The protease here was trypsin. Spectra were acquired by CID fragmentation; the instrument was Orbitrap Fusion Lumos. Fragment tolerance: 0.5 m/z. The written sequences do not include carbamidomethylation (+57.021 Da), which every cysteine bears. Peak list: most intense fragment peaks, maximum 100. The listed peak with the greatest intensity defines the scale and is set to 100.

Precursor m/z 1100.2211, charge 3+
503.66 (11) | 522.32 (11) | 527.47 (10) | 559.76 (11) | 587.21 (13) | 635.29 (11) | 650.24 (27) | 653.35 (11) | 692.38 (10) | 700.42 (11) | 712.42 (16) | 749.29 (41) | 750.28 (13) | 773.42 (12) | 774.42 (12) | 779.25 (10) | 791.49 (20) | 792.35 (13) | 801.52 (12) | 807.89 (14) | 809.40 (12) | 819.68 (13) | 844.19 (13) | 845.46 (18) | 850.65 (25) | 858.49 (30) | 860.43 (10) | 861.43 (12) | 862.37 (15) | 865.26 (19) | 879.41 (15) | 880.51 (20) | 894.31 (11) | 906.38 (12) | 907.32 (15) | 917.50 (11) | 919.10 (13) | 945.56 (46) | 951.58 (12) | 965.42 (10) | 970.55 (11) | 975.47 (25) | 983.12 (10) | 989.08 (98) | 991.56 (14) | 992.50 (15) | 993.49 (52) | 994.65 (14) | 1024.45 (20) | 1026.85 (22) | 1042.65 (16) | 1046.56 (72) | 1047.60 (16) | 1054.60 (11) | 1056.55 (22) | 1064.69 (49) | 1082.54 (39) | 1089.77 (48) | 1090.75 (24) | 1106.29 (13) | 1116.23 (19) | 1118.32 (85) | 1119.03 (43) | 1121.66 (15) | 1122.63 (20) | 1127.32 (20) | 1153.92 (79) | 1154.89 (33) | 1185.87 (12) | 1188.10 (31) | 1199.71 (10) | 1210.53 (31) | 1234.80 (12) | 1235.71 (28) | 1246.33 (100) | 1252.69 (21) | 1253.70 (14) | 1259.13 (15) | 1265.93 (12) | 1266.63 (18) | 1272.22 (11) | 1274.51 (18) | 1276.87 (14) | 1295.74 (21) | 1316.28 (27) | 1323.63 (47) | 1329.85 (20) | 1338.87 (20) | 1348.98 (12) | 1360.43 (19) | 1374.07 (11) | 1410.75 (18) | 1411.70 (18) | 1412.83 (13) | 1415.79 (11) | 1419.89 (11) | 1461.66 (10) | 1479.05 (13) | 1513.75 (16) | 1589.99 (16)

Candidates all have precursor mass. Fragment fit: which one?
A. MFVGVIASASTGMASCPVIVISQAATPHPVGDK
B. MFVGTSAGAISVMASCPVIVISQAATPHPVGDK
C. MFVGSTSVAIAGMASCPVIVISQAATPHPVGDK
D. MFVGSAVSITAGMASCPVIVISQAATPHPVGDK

It is C, MFVGSTSVAIAGMASCPVIVISQAATPHPVGDK. Matched ions (b and y): 14 for A, 14 for B, 21 for C and 19 for D.

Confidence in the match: 90%
What each peak is: 749.29 (y7); 992.50 (y10); 1419.89 (y14); 865.26 (y17(2+)); 1089.77 (y21(2+)); 1118.32 (y22(2+)); 1210.53 (y24(2+)); 1338.87 (y27(2+)); 522.32 (b5); 809.40 (b8); 880.51 (b9); 993.49 (b10); 1064.69 (b11); 1121.66 (b12); 1252.69 (b13); 1323.63 (b14); 1410.75 (b15); 1046.56 (b21(2+)); 862.37 (b9-H2O); 975.47 (b10-H2O or y10-NH3); 1153.92 (y23(2+) or b23(2+)); 750.28 (y7 isotope); 994.65 (b10 isotope); 1253.70 (b13 isotope); 1411.70 (b15 isotope)